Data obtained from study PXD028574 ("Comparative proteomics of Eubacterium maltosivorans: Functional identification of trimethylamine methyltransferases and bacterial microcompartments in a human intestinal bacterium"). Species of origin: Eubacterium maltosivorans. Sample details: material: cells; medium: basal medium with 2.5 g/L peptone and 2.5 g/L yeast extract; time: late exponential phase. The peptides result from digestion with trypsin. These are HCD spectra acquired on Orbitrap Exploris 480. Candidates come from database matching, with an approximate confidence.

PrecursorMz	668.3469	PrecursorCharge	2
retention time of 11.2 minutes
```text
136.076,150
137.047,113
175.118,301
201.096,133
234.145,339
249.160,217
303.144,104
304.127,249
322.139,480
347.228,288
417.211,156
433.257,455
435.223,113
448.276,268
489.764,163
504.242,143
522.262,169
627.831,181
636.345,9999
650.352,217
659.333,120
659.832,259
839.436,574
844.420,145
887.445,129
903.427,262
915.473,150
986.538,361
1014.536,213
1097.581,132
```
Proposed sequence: LYRPANEAVM(+15.99)R (90%)
Mods: oxidation on M10
Calculated mass: 1334.6765 Da
Bond coverage: 5 of 10
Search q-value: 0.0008
From protein: Large ribosomal subunit protein bL20 (rplT, A0A4P9C512)
Species: Eubacterium maltosivorans
Measured neutral mass: 1334.679 Da
Stretches of unproven order: L1-R3, P4-E7
Assignments: 175.118 -> y1 | 903.427 -> y8 | 433.257 -> b3 | 844.420 -> b7 | 915.473 -> b8 | 1014.536 -> b9 | 839.436 -> y8-CH4SO | 249.160 -> a2 | 986.538 -> a9 | 636.345 -> precursor-CH4SO++ | 659.333 -> precursor-H2O++ | 659.832 -> precursor-NH3++ | 136.076 -> immonium Y